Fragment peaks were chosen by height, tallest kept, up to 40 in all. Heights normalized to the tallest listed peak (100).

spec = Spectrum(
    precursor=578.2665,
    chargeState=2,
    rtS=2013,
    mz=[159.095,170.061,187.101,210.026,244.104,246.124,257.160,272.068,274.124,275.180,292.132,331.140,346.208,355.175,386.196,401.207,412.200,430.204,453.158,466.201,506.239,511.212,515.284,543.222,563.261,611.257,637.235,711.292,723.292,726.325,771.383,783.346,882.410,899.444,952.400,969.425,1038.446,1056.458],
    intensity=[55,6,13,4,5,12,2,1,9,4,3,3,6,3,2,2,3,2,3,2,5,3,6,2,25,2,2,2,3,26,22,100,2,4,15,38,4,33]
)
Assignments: y3 346.208 | y4 506.239 | y5 563.261 | y6 726.325 | y7 783.346 | y8 969.425 | y9 1056.458 | b4 430.204 | y2-H2O 257.160 | y8-NH3 952.400 | y9-H2O 1038.446 | b3-H2O 355.175 | b4-H2O 412.200 | int(SWG) 331.140
Peptide matches:
1) VSWGYGC(+57.02)AQK: secure
Modified residues: carbamidomethylation on C7
Chemical formula: C51H74N14O15S
Monoisotopic mass: 1154.5179 Da
Precursor mass error: +0.5 ppm
Intensity explained: 61%
Specificity: one end was not made by the enzyme

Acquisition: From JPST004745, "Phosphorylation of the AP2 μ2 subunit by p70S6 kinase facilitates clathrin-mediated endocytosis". The analysed material came from Rattus rattus. Protease: trypsin. Instrument for these spectra: LTQ Orbitrap Elite.